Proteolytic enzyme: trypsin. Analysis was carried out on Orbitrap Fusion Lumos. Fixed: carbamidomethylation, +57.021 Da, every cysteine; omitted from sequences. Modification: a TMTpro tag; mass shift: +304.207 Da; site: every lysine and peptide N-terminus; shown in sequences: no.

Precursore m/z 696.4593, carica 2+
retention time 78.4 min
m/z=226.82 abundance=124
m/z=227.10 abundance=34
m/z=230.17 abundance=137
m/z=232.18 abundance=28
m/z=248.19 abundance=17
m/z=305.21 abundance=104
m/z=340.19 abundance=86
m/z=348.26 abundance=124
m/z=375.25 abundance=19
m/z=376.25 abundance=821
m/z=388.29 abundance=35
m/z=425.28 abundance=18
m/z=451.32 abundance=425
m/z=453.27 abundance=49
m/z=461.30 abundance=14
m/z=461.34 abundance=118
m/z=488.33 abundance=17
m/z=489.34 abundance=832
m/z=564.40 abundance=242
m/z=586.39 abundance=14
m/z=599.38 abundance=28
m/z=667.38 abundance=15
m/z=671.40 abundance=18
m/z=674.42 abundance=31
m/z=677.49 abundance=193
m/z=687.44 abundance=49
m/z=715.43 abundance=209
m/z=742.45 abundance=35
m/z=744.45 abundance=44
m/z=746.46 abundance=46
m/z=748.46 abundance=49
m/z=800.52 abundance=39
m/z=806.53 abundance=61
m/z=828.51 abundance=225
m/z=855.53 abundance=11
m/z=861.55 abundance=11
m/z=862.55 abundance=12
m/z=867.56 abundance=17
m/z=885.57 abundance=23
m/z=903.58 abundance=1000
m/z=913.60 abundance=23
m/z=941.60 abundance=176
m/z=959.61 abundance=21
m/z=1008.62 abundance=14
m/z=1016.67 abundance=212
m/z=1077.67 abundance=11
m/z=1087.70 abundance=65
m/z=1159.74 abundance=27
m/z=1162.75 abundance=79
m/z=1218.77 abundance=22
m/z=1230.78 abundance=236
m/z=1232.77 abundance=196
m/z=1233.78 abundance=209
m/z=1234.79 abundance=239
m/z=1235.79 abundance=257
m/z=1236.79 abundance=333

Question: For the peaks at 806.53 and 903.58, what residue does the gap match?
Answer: The gap amounts to 97.05; the matching residue is proline (P) at residue mass 97.05.

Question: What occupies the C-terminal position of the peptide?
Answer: K (lysine).

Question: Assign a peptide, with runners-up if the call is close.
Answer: {"ALPELLK": "90%", "ALPEIIK": "5%"}

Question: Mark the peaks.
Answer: PE internal at 227.10, cleaved tag at 305.21, LPE internal at 340.19, a1 at 348.26, b1 at 376.25, y1 at 451.32, LPEL internal at 453.27, a2 at 461.34, b2 at 489.34, y2 at 564.40, b3 at 586.39, y3 at 677.49, b4 at 715.43, a5 at 800.52, y4 at 806.53, b5 at 828.51, y5-H2O at 885.57, y5 at 903.58, a6 at 913.60, b6 at 941.60, y6 at 1016.67

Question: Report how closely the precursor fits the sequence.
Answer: The expected m/z is 696.4595, making the error -0.3 ppm.

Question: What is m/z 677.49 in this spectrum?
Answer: What appears at m/z 677.49 is y3, namely the last 3 residues (LLK), charge 1+.

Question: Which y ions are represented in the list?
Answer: y1, y2, y3, y4, y5 and y6.

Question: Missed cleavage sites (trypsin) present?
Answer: No missed cleavages.